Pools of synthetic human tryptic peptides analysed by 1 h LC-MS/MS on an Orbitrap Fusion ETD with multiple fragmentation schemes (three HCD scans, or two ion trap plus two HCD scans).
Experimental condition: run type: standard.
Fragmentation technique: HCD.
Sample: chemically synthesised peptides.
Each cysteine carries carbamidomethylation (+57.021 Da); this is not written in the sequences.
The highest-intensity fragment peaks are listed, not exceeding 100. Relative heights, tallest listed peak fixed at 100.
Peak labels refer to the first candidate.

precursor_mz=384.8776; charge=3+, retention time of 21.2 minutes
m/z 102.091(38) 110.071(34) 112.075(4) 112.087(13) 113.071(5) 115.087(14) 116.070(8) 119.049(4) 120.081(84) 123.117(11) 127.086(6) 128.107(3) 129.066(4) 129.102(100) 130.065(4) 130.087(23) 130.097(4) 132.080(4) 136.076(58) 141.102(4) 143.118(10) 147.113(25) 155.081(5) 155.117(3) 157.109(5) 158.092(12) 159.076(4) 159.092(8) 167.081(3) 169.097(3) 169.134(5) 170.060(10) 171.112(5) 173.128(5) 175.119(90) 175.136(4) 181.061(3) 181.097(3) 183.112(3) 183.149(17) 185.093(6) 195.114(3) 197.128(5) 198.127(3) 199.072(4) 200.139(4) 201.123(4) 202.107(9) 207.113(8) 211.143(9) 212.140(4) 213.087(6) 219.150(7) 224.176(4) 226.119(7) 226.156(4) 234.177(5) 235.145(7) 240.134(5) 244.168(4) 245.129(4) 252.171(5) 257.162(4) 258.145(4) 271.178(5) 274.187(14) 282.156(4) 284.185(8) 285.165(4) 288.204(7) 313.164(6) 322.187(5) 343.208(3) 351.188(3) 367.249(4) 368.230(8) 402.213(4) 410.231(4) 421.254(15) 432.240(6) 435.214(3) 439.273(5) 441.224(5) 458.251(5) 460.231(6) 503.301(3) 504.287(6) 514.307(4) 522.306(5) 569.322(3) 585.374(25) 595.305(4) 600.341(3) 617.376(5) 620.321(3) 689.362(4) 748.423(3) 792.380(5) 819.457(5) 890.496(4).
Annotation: 112.087 -> Imm-R-NH3 | 129.102 -> y1-H2O | 130.087 -> y1-NH3 | 136.076 -> Imm-Y | 147.113 -> y1 | 235.145 -> a2 | 245.129 -> b2-H2O | 410.231 -> y7^2 | 504.287 -> y4 | 600.341 -> y5-NH3 | 617.376 -> y5 | 748.423 -> y6 | 819.457 -> y7 | 890.496 -> y8
Plausible peptides: {"YVAAMIRNSK": "99%"}
PTMs: none; Molecular formula: C50H85N15O14S; Calculated mass: 1151.6121 Da; Backbone bonds with an ion: 6 of 9; Measured neutral mass: 1151.611 Da; Order not shown by the fragments: Y1-V2, R7-S9